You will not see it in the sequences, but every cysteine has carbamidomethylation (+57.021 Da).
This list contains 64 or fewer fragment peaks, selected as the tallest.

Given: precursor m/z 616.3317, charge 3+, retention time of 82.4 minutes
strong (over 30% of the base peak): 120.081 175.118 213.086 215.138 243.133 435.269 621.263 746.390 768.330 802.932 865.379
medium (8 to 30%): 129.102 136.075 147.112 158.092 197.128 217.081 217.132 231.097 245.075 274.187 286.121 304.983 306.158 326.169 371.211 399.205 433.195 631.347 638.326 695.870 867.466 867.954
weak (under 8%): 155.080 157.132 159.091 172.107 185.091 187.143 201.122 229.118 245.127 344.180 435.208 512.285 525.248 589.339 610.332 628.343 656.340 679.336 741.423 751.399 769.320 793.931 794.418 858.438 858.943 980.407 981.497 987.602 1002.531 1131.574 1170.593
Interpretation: LELTELEAIREDFLR
Confidence: 99%
Chemical formula: C82H135N21O27; Source protein: TBC1 domain family member 2B (Tbc1d2b, Q3U0J8); Residues: 932-946; Species: Mus musculus; Order not fixed by the main ion series: L1-E2, L6-R10, E11-D12, F13-L14
Assignments: 175.118 (y(1)); 435.269 (y(3)); 679.336 (y(5)); 631.347 (y(10)++); 695.870 (y(11)++); 746.390 (y(12)++); 802.932 (y(13)++); 243.133 (b(2)); 158.092 (y(1)-NH3); 1002.531 (y(8)-NH3); 1131.574 (y(9)-NH3); 793.931 (y(13)-H2O++); 794.418 (y(13)-NH3++); 858.438 (y(14)-H2O++); 858.943 (y(14)-NH3++); 215.138 (a(2)); 610.332 (parent-H2O+++); 213.086 (int TE-H2O); 217.081 (int ED-CO); 231.097 (int TE); 245.075 (int ED); 326.169 (int ELT-H2O); 344.180 (int ELT); 120.081 (imm F)

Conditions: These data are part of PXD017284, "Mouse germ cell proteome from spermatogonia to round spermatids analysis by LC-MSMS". Material from Mus musculus was analysed. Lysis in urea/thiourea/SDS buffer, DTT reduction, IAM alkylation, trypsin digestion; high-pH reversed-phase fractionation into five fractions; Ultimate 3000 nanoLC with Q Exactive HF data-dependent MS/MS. Recorded for this sample: material: male germ cells; fraction: fraction 2. enzyme=trypsin. Fragment spectra were generated by HCD and measured on Q Exactive HF.